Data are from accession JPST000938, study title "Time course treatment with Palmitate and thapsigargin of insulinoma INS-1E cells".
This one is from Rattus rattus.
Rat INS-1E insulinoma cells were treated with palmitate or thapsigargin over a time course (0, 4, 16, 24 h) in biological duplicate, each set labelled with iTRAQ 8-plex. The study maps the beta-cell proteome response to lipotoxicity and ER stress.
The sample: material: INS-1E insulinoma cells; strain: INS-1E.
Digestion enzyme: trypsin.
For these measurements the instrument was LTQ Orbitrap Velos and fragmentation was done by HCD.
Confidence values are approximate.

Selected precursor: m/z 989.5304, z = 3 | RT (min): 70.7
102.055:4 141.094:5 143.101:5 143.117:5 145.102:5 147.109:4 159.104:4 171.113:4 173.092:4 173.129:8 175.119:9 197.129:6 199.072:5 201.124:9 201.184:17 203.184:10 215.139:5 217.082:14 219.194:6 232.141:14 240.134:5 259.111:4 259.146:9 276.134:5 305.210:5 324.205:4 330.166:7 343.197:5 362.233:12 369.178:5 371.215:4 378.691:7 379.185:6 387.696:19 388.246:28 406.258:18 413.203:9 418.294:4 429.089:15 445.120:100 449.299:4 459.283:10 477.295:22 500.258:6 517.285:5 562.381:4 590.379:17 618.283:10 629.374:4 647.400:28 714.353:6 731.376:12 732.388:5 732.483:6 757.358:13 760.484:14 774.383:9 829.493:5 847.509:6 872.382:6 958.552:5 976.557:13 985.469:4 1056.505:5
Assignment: [+304.2054]-TALGISELTVTDLFQAIDQEERGR [0.99]
PTMs: an iTRAQ 8-plex tag on the N-terminus
Molecular formula: C121[13C]7H212N35[15N]O44
Bond coverage: 13 of 23
Order not fixed by the main ion series: L8-D12, L13-D18, Q19-E20
Peak identities:
175.119,y1
232.141,y2
388.246,y3
517.285,y4
259.146,y4^2+
774.383,y6
387.696,y6^2+
731.376,y12^2+
406.258,b1
477.295,b2
590.379,b3
647.400,b4
760.484,b5
847.509,b6
976.557,b7
371.215,y3-NH3
500.258,y4-NH3
757.358,y6-NH3
378.691,y6-H2O^2+
379.185,y6-NH3^2+
872.382,y7-NH3
985.469,y8-NH3
1056.505,y9-NH3
459.283,b2-H2O
829.493,b6-H2O
958.552,b7-H2O
449.299,a2
562.381,a3
732.483,a5
143.117,int LG-CO
171.113,int LG
173.129,int IS-CO
197.129,int LT-H2O
199.072,int SE-H2O
201.124,int IS
215.139,int LT
217.082,int SE
276.134,int FQ
330.166,int ISE
102.055,imm E
305.210,cleaved tag